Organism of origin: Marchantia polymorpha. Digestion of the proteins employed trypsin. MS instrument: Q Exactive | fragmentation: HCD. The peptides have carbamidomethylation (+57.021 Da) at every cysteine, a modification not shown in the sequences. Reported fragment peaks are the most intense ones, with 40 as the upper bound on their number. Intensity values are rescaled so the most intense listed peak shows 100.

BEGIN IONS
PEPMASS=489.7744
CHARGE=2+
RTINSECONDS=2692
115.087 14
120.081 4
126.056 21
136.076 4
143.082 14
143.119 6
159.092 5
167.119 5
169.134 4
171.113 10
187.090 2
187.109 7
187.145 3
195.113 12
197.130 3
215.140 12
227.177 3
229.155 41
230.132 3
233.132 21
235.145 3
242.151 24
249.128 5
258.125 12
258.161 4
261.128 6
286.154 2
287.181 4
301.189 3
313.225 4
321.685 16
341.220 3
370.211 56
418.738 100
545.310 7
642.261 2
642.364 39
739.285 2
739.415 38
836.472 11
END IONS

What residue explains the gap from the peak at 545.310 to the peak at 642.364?
With a residue mass of 97.053, proline (P) matches the gap of 97.054.

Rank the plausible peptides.
AAPPPPFGPK [99%]

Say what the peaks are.
115.09 -> a2 | 120.08 -> immonium F | 143.08 -> b2 | 167.12 -> internal-PP-28 | 195.11 -> internal-PP | 301.19 -> y3 | 321.69 -> y6^2 | 370.21 -> y7^2 | 418.74 -> y8^2 | 545.31 -> y5 | 642.36 -> y6 | 739.42 -> y7 | 836.47 -> y8

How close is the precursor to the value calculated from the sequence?
Computed m/z 489.7740, giving +0.8 ppm error.